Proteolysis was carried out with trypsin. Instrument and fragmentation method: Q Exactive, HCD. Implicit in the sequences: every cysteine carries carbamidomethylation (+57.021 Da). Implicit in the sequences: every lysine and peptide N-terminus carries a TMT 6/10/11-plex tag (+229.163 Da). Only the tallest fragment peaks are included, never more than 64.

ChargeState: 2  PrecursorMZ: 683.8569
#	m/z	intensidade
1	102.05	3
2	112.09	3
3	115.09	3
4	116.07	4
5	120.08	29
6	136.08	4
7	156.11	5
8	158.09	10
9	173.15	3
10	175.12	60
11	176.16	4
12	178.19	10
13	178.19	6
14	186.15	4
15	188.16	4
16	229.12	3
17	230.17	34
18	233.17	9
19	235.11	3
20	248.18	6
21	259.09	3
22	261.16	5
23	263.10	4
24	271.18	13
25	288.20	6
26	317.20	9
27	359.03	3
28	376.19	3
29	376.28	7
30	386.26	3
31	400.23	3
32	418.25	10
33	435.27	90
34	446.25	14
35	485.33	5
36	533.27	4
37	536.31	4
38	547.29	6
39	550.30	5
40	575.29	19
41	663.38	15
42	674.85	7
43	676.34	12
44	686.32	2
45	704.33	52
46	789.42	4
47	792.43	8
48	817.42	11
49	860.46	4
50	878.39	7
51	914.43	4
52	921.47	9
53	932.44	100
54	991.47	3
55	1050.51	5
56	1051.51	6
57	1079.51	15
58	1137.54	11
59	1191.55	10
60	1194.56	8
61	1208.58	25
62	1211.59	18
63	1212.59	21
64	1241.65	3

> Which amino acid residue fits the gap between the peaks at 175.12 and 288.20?
A difference of 113.08 is observed; it matches leucine or isoleucine (L/I), residue mass 113.08.

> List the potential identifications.
SEEEIDFLR - 0.99

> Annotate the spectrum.
b6+ = 932.44 | y3+ = 435.27 | y1+ = 175.12 | b4+ = 704.33 | cleaved tag = 230.17 | immonium F = 120.08 | b3+ = 575.29 | b7+ = 1079.51 | y5+ = 663.38 | b2+ = 446.25 | y2-NH3+ = 271.18 | a4+ = 676.34 | b5+ = 817.42 | a2+ = 418.25 | y1-NH3+ = 158.09 | b1+ = 317.20 | int. FL-CO = 233.17 | y7+ = 921.47 | y6+ = 792.43 | prec-H2O++ = 674.85 | a7+ = 1051.51 | y2+ = 288.20 | a3+ = 547.29 | y8+ = 1050.51 | int. FL = 261.16 | y4+ = 550.30 | b6-H2O+ = 914.43 | int. DF = 263.10 | y4-NH3+ = 533.27 | a5+ = 789.42 | int. EE = 259.09 | int. IDF = 376.19 | int. ID = 229.12 | immonium E = 102.05 | int. DF-CO = 235.11 | immonium R-NH3 = 112.09 | b4-H2O+ = 686.32

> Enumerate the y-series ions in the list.
y1, y2, y3, y4, y5, y6, y7 and y8.